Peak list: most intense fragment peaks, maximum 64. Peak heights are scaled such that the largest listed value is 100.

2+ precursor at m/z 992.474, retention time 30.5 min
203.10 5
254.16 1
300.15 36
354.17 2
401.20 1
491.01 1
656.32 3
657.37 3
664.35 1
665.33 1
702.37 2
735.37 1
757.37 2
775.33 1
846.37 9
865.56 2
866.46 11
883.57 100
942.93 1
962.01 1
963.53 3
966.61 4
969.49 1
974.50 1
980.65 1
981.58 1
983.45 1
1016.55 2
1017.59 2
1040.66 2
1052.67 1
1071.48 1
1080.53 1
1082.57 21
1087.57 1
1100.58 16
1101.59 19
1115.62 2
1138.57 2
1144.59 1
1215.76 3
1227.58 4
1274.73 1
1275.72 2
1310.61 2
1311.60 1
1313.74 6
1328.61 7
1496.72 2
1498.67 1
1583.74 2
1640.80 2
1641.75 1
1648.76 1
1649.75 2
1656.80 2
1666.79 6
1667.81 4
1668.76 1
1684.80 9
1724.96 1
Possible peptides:
- APPHQEGEPGAGVTPASTPPS | fairly high, 90%
Mods: none
Elemental formula: C85H130N24O31
Theoretical neutral mass: 1982.9334 Da
Cleavages seen: 8 of 20
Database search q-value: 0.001
Residues whose order the peaks leave open: A1-E8, P9-A11, G12-V13, P15-A16, P20-S21
Annotated peaks: y2 203.10, y3 300.15, y4 401.20, y7 656.32, y8 757.37, b8 846.37, b11 1071.48, y13 1138.57, b13 1227.58, b14-H2O 1310.61, b14-NH3 1311.60, b14 1328.61, b16 1496.72, b17 1583.74, a18 1656.80, b18-H2O 1666.79, b18 1684.80

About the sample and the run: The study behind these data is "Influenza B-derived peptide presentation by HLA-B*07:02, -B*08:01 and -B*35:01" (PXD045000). The material is from Homo sapiens. Experimental condition: strain: C1R.B*07:02; material: B-lymphoblastoid cells; genotype: transfected with HLA-B*07:02; treatment: uninfected; extract: HLA class I peptides immunopurified with W6/32 antibody; fraction: pool 7. These peptides were analyzed without prior protease digestion. Which instrument? Q Exactive.